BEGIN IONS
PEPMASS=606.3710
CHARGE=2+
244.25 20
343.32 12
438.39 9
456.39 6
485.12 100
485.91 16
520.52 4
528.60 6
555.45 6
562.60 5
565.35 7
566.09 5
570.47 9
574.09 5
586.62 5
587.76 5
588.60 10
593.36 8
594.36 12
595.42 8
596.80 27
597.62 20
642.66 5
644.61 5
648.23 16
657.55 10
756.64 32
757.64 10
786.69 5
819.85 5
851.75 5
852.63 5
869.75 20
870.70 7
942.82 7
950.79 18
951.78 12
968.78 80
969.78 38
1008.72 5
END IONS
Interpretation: GVISVVSNLVPK (0.99)
Modified residues: none | Chemical formula: C55H98N14O16 | Mass error: -0.9 ppm | Backbone bonds with an ion: 7 of 11 | Residues whose order the peaks leave open: G1-V2, S4-V5, N8-L9, P11-K12
Peak labels:
y2	244.25
y3	343.32
b5-H2O or y4-H2O	438.39
y10^2+	528.60
b6	555.45
y5	570.47
b7	642.66
y6	657.55
y7	756.64
y7 13C	757.64
b9-H2O	851.75
b9-NH3	852.63
b9	869.75
b9 13C	870.70
y9	942.82
b10-H2O	950.79
b10	968.78
b10 13C	969.78

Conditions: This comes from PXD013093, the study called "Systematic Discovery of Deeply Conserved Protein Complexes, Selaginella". The sample analysed here came from Selaginella moellendorffii. Sample details: run type: fraction series; material: green tissue; extract: native protein extract, size exclusion chromatography; fraction: SEC fraction 23. The peptides result from digestion with trypsin. The instrument was Orbitrap Fusion Lumos. Expect fragment mass errors of up to 0.5 m/z.